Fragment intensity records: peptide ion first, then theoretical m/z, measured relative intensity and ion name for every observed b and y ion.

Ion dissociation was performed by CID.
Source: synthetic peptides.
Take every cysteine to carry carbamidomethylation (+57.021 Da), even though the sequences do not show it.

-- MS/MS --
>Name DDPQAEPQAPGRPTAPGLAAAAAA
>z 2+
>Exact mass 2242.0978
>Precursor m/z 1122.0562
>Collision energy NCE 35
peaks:
(1077.532 100) (b23^2+)
(1042.014 69) (b22^2+)
(1291.712 45) (y15)
(1006.495 43) (b21^2+)
(1587.860 37) (y18)
(952.401 33) (b9)
(656.252 28) (b6)
(1007.029 28) (y22^2+)
(1531.714 17) (b15)
(970.977 16) (b20^2+)
(712.399 13) (y9)
(1262.576 12) (b12)
(794.434 10) (y18^2+)
(935.458 10) (b19^2+)
(981.536 10) (y12)
(1362.749 8) (y16)
(527.210 5) (b5)
(881.364 5) (b8)
(783.436 3) (y10)
(858.955 3) (y19^2+)
(894.474 3) (y20^2+)
(1064.543 3) (y23^2+)
(1460.676 3) (b14)
(1716.903 2) (y19)
(1798.872 2) (b18)
(1869.909 2) (b19)
(456.173 1) (b4)
(681.878 1) (y16^2+)
(1137.637 1) (y13)
(1787.940 1) (y20)

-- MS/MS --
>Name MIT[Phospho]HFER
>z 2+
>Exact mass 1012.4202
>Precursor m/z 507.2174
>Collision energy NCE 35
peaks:
(588.289 100) (y4)
(451.230 92) (y3)
(769.303 78) (y5)
(426.146 51) (b3)
(385.155 48) (y5^2+)
(839.316 48) (b6)
(245.132 46) (b2)
(175.119 39) (y1)
(304.162 35) (y2)
(441.697 33) (y6^2+)
(710.273 23) (b5)
(294.648 21) (y4^2+)
(563.205 15) (b4)
(882.387 10) (y6)
(420.162 7) (b6^2+)
(355.640 4) (b5^2+)
(282.106 2) (b4^2+)

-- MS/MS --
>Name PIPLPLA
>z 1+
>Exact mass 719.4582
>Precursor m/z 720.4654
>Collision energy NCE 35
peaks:
(510.329 100) (y5)
(300.192 40) (y3)
(421.281 30) (b4)
(308.197 9) (b3)
(211.144 6) (b2)
(631.418 6) (b6)
(413.276 1) (y4)

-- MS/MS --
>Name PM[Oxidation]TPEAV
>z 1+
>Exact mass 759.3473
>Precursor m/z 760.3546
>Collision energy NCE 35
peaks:
(516.266 100) (y5)
(415.219 95) (y4)
(346.143 83) (b3)
(643.276 72) (b6)
(572.238 52) (b5)
(245.095 17) (b2)
(318.166 5) (y3)
(663.302 5) (y6)
(443.196 3) (b4)

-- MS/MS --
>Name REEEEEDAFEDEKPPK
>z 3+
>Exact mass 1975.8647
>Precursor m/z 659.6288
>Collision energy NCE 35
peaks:
(988.385 100) (b8)
(917.348 79) (b7)
(341.218 74) (y3)
(842.425 74) (y7)
(989.494 71) (y8)
(713.383 68) (y6)
(495.251 53) (y8^2+)
(588.283 53) (y10^2+)
(530.769 47) (y9^2+)
(632.752 41) (b10^2+)
(469.313 38) (y4)
(544.236 35) (b4)
(598.356 35) (y5)
(652.804 29) (y11^2+)
(244.166 26) (y2)
(673.279 26) (b5)
(1135.454 26) (b9)
(802.321 24) (b6)
(915.887 24) (b15^2+)
(459.178 21) (b7^2+)
(867.360 21) (b14^2+)
(401.664 18) (b6^2+)
(494.696 18) (b8^2+)
(846.368 18) (y14^2+)
(415.194 15) (b3)
(818.834 15) (b13^2+)
(1379.523 15) (b11)
(1508.566 15) (b12)
(299.682 12) (y5^2+)
(568.231 12) (b9^2+)
(690.265 12) (b11^2+)
(235.160 9) (y4^2+)
(272.622 9) (b4^2+)
(357.195 9) (y6^2+)
(717.325 9) (y12^2+)
(754.787 9) (b12^2+)
(1264.496 9) (b10)
(286.151 6) (b2)
(781.846 6) (y13^2+)
(1060.531 6) (y9)
(337.143 3) (b5^2+)
(1175.558 3) (y10)

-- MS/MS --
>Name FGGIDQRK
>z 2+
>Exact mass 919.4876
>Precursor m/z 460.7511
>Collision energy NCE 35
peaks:
(431.272 100) (y3)
(387.217 90) (y7^2+)
(358.706 70) (y6^2+)
(546.299 66) (y4)
(490.230 36) (b5)
(262.119 30) (b3)
(387.698 30) (b7^2+)
(716.405 16) (y6)
(205.097 14) (b2)
(303.214 13) (y2)
(773.426 13) (y7)
(774.389 12) (b7)
(330.195 8) (y5^2+)
(659.383 7) (y5)
(375.203 6) (b4)
(147.113 3) (y1)
(273.653 3) (y4^2+)
(618.288 2) (b6)

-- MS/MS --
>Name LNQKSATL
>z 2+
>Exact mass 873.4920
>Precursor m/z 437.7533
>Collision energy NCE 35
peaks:
(647.372 100) (y6)
(228.134 48) (b2)
(381.211 43) (y7^2+)
(743.405 43) (b7)
(372.206 40) (b7^2+)
(519.314 33) (y5)
(642.357 23) (b6)
(761.415 23) (y7)
(233.150 20) (y2)
(356.193 15) (b3)
(242.648 12) (b4^2+)
(132.102 10) (y1)
(391.219 8) (y4)
(484.288 7) (b4)
(260.160 5) (y5^2+)
(324.190 5) (y6^2+)
(571.320 5) (b5)
(304.187 3) (y3)

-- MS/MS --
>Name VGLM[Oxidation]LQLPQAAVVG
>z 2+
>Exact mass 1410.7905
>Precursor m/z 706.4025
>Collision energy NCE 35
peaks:
(641.362 100) (y7)
(771.443 100) (b7)
(1138.629 57) (b11)
(658.359 50) (b6)
(754.446 50) (y8)
(1237.697 50) (b12)
(1067.592 14) (b10)
(530.301 7) (b5)
(996.555 7) (b9)

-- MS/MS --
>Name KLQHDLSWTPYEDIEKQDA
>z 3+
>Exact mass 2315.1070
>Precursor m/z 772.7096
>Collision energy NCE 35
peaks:
(604.278 100) (y10^2+)
(1109.574 98) (b9)
(555.291 93) (b9^2+)
(555.751 80) (y9^2+)
(1207.548 80) (y10)
(928.447 73) (b15^2+)
(1056.523 73) (b17^2+)
(1110.495 73) (y9)
(992.494 50) (b16^2+)
(863.925 45) (b14^2+)
(504.767 43) (b8^2+)
(685.349 39) (b11^2+)
(654.801 36) (y11^2+)
(749.870 32) (b12^2+)
(807.383 32) (b13^2+)
(818.389 30) (y7)
(1008.526 27) (b8)
(947.432 25) (y8)
(461.235 23) (y4)
(590.278 23) (y5)
(703.362 18) (y6)
(735.415 18) (b6)
(822.447 14) (b7)
(747.841 11) (y12^2+)
(1094.513 11) (y18^2+)
(622.331 9) (b5)
(847.899 9) (y14^2+)
(1308.595 9) (y11)
(333.140 7) (y3)
(791.357 7) (y13^2+)
(905.413 7) (y15^2+)
(973.942 7) (y16^2+)
(1037.971 7) (y17^2+)
(1114.037 7) (b18^2+)
(368.211 5) (b6^2+)
(411.727 5) (b7^2+)
(507.304 5) (b4)
(370.245 2) (b3)
(474.219 2) (y8^2+)

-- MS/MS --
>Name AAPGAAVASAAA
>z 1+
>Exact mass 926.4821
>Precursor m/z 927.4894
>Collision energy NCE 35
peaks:
(838.442 100) (b11)
(767.405 55) (b10)
(785.415 39) (y10)
(696.367 18) (b9)
(609.336 14) (b8)
(538.298 9) (b7)
(856.452 5) (y11)
(439.230 4) (b6)
(688.362 3) (y9)
(297.156 1) (b4)
(560.304 1) (y7)
(631.341 1) (y8)

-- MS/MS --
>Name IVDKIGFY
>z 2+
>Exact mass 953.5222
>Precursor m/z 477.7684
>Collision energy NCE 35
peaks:
(742.377 100) (y6)
(773.456 28) (b7)
(213.160 25) (b2)
(182.081 18) (y1)
(841.445 9) (y7)
(387.231 8) (b7^2+)
(386.171 4) (y3)
(421.226 4) (y7^2+)
(456.282 3) (b4)
(569.366 3) (b5)
(627.350 3) (y5)
(328.187 2) (b3)
(329.150 2) (y2)
(499.255 2) (y4)
(626.387 2) (b6)

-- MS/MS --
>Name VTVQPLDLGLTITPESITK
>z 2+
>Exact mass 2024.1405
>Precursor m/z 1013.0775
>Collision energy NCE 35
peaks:
(775.420 100) (y7)
(1597.905 97) (y15)
(674.372 82) (y6)
(1159.657 79) (y11)
(989.551 61) (y9)
(799.456 44) (y15^2+)
(888.504 33) (y8)
(1272.741 31) (y12)
(863.485 30) (y16^2+)
(866.498 21) (b8)
(1102.635 20) (y10)
(1351.783 16) (b13)
(1387.768 14) (y13)
(753.414 13) (b7)
(1036.604 13) (b10)
(1250.735 13) (b12)
(913.019 12) (y17^2+)
(923.520 12) (b9)
(428.250 11) (b4)
(1137.651 10) (b11)
(448.277 5) (y4)
(638.387 5) (b6)
(636.874 3) (y12^2+)
(1500.852 3) (y14)
(577.319 2) (y5)
(1577.879 2) (b15)
(1725.963 2) (y16)
(1777.995 2) (b17)
(1879.042 2) (b18)
(750.930 1) (y14^2+)
(1664.911 1) (b16)

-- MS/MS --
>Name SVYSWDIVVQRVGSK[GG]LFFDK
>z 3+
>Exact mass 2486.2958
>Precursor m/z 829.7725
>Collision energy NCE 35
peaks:
(1151.105 100) (y18^2+)
(1026.057 73) (y16^2+)
(933.018 51) (y15^2+)
(1069.573 39) (y17^2+)
(769.428 32) (y12^2+)
(818.962 22) (y13^2+)
(875.504 20) (y14^2+)
(655.864 15) (y10^2+)
(1055.552 15) (y8)
(667.349 14) (b11^2+)
(719.894 14) (y11^2+)
(556.277 7) (y4)
(738.309 7) (b6)
(1154.620 7) (y9)
(437.203 5) (b4)
(669.361 5) (y5)
(716.883 5) (b12^2+)
(745.394 5) (b13^2+)
(350.171 3) (b3)
(409.208 3) (y3)
(499.769 3) (y7^2+)
(623.282 3) (b5)
(788.910 3) (b14^2+)
(909.979 3) (b15^2+)
(911.499 3) (y6)
(998.531 3) (y7)
(1049.530 3) (b9)
(1113.589 3) (b18^2+)
(528.280 2) (y8^2+)
(577.814 2) (y9^2+)
(851.393 2) (b7)
(950.462 2) (b8)
(1171.102 2) (b19^2+)

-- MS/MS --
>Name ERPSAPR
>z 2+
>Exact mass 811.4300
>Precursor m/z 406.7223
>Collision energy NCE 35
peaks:
(342.201 100) (y6^2+)
(527.294 94) (y5)
(343.209 51) (y3)
(286.151 26) (b2)
(264.150 13) (y5^2+)
(541.273 12) (b5)
(272.172 7) (y2)
(175.119 6) (y1)
(430.241 4) (y4)
(638.326 4) (b6)
(470.236 2) (b4)
(383.204 1) (b3)